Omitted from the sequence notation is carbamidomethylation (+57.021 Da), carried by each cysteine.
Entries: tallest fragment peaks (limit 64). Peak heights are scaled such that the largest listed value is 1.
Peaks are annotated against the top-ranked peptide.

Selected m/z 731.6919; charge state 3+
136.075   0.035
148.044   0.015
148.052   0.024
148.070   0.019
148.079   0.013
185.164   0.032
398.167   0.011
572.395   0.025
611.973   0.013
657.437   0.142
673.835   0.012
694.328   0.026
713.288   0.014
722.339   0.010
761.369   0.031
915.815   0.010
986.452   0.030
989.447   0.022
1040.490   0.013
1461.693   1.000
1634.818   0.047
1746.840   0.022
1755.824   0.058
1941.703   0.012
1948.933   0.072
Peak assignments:
- 761.37: y16^2
- 1634.82: y17 +I
- 611.97: y19^3 +QA
- 1948.93: y20 +D
- 1040.49: y21^2 +M
- 1746.84: b17
Call: IMDQAITVGAPVIGLNDSGGAR, carrying a calcium ion in place of two protons (+37.947 Da) at an undetermined site (30%) or another sequence or form (70%)
Precursor neutral mass: 2192.054 Da

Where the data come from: The sample was sourced from Mus musculus. Sample details: material: CD4+ effector T cells; extract: Strep-Tactin affinity purification of PD-1 complexes. Proteins were cut into peptides with trypsin. Measurements were performed with Orbitrap Fusion Lumos as the instrument. Multiply charged fragments may be listed at their singly charged m/z, since the data were charge-deconvoluted.